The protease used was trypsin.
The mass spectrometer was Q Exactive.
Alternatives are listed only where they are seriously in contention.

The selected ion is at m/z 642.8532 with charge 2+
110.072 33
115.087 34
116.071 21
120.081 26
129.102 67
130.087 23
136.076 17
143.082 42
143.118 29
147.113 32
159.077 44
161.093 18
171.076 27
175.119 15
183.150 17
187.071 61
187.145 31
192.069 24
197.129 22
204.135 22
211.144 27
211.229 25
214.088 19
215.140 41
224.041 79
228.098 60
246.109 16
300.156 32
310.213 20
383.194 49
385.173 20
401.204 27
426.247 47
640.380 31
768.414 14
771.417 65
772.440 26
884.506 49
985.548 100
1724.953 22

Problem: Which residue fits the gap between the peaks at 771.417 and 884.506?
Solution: The residue matching the gap of 113.089 is leucine or isoleucine (L/I), residue mass 113.084.

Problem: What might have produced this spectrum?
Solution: DAITLMTLHAAK [near certain]

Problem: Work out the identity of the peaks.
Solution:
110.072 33 Imm-H
115.087 34 int(AA-CO)
116.071 21 none
120.081 26 none
129.102 67 y1-H2O
130.087 23 y1-NH3
136.076 17 none
143.082 42 int(AA)
143.118 29 none
147.113 32 y1
159.077 44 a2
161.093 18 none
171.076 27 none
175.119 15 none
183.150 17 none
187.071 61 b2
187.145 31 int(IT-CO)
192.069 24 none
197.129 22 int(IT-H2O)
204.135 22 none
211.144 27 none
211.229 25 none
214.088 19 none
215.140 41 int(IT)
224.041 79 none
228.098 60 none
246.109 16 none
300.156 32 b3
310.213 20 none
383.194 49 b4-H2O
385.173 20 none
401.204 27 b4
426.247 47 y4
640.380 31 y6
768.414 14 none
771.417 65 y7
772.440 26 none
884.506 49 y8
985.548 100 y9
1724.953 22 none

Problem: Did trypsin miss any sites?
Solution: It has none.